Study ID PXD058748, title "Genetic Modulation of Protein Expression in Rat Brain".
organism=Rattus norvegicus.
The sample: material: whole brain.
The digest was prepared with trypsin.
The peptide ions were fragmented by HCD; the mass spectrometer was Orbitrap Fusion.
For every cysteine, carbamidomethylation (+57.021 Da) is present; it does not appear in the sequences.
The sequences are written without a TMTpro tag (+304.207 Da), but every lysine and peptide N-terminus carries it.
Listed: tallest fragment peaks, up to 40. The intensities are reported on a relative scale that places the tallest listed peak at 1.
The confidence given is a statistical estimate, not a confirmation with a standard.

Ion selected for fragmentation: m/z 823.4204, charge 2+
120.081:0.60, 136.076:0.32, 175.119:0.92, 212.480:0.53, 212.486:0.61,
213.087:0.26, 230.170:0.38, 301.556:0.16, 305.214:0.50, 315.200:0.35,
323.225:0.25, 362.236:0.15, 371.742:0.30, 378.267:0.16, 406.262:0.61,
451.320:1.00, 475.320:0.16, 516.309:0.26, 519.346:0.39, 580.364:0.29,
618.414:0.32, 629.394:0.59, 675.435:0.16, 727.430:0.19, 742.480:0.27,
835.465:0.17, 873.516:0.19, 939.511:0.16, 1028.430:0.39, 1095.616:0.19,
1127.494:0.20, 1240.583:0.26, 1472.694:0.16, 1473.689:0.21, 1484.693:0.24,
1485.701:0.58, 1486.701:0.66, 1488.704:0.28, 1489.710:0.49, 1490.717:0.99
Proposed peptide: TLVGCFLCTDR
Match probability: 0.99
Could also be: nothing close
Elemental formula: C64[13C]7H117N17[15N]2O21S2; Error: -1.6 ppm; Share of listed intensity explained: 33%; Cleavages seen: 7 of 10; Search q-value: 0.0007; Precursor neutral mass: 1644.826 Da; Residues the ladder does not order: F6-L7, C8-D10
Peak identities: 175.119 y1, 1028.430 y8, 1127.494 y9, 1240.583 y10, 406.262 b1, 519.346 b2, 618.414 b3, 675.435 b4, 835.465 b5, 1095.616 b7, 378.267 a1, 120.081 imm F, 305.214 intact tag